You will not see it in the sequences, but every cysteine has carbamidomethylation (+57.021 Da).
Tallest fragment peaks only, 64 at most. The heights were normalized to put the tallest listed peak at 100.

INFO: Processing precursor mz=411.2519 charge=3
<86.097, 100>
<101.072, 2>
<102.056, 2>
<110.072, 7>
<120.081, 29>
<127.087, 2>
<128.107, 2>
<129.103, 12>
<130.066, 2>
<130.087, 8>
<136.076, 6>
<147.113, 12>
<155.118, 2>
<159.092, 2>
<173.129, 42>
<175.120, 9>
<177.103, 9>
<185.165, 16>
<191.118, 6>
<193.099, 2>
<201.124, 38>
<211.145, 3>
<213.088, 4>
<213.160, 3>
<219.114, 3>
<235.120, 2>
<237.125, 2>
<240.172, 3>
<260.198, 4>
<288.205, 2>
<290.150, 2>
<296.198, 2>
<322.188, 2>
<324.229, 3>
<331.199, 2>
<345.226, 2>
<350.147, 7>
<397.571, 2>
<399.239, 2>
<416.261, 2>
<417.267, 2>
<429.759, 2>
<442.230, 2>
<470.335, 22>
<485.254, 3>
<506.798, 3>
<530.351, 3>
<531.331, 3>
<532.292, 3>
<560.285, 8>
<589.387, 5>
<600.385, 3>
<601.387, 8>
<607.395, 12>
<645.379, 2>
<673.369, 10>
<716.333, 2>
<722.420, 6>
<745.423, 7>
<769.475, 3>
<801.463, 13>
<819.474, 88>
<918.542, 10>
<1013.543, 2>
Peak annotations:
y1	147.113
y2	260.198
y4	470.335
y5	607.395
y6	722.420
y7	819.474
y8	918.542
b2	201.124
y1-18	129.103
y1-17	130.087
y7-18	801.463
b3-18	296.198
a2	173.129
int IV-28	185.165
int PL	211.145
int PD	213.088
int IV	213.160
int HP	235.120
int PLL	324.229
int PDH	350.147
int PDHPL	560.285
int PDHPLL	673.369
Imm-L/I	86.097
Imm-H	110.072
Putative peptide: LSIVPDHPLLK
Confidence: 0.99
PTMs: none; Molecular formula: C58H98N14O15; Precursor mass error: +0.2 ppm; Share of listed intensity explained: 74%; Backbone bonds with an ion: 8 of 10; Precursor neutral mass: 1230.734 Da; Stretches of unproven order: L1-S2, P8-L9

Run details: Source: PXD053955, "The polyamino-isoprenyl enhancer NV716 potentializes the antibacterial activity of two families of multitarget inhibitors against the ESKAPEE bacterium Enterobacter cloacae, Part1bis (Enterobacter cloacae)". The sample derives from Enterobacter cloacae. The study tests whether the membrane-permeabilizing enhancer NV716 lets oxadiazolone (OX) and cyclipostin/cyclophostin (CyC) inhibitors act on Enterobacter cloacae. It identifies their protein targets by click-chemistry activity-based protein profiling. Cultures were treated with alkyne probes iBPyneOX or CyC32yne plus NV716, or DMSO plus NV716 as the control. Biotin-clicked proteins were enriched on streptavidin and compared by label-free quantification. Recorded for this sample: strain: ATCC 23355; material: cell lysate; extract: streptavidin enrichment of click-labelled proteins. enzyme=trypsin. Mass spectrometer used: Q Exactive Plus. Fragment peaks have been charge-reduced to 1+ wherever their charge could be determined.